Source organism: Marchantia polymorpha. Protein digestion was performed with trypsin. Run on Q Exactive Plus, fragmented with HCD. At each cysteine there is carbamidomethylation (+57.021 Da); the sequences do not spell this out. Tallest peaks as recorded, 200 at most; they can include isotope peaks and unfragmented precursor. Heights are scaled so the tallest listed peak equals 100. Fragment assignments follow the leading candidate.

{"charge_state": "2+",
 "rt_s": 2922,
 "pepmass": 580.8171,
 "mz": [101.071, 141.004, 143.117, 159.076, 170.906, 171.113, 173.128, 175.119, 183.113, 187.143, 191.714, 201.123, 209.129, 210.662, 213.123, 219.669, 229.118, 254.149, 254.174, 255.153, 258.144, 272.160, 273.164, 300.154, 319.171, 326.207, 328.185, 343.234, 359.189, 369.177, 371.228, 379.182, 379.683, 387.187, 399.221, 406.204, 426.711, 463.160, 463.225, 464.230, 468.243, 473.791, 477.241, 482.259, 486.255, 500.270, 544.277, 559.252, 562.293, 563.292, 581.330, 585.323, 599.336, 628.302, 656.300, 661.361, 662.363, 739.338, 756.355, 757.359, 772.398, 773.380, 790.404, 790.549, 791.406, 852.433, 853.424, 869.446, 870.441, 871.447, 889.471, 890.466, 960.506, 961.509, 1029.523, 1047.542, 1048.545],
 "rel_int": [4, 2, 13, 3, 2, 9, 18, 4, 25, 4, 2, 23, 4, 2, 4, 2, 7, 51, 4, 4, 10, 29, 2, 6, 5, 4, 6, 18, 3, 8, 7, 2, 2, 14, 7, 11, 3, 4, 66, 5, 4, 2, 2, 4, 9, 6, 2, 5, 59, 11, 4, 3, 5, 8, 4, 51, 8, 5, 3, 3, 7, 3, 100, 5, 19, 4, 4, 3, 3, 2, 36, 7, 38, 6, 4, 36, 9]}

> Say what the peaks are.
143.117 [AV-CO internal], 159.076 [SA internal], 171.113 [AV internal], 173.128 [a_2], 175.119 [y_1], 183.113 [b_2-H2O], 201.123 [b_2], 229.118 [VE internal], 254.149 [b_3-H2O], 255.153 [b_3-H2O 13C], 258.144 [SAV internal], 272.160 [b_3], 273.164 [b_3 13C], 300.154 [AVE internal], 319.171 [y_3], 328.185 [VEV internal], 343.234 [a_4], 371.228 [b_4], 387.187 [SAVE internal], 399.221 [AVEV internal], 406.204 [y_4], 463.225 [y_5], 464.230 [y_5 13C], 482.259 [b_5-H2O], 500.270 [b_5], 544.277 [y_6-H2O], 562.293 [y_6], 563.292 [y_6 13C], 599.336 [b_6], 661.361 [y_7], 662.363 [y_7 13C], 772.398 [y_8-H2O], 773.380 [y_8-NH3], 790.404 [y_8], 791.406 [y_8 13C], 889.471 [y_9], 960.506 [y_10], 961.509 [y_10 13C], 1029.523 [y_11-H2O], 1047.542 [y_11], 1048.545 [y_11 13C]

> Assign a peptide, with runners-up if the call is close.
ISAVEVVGSGSR
How sure: 99%

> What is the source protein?
Uncharacterized protein (AXG93_209s1180, A0A176VHK3), residues 332 to 343.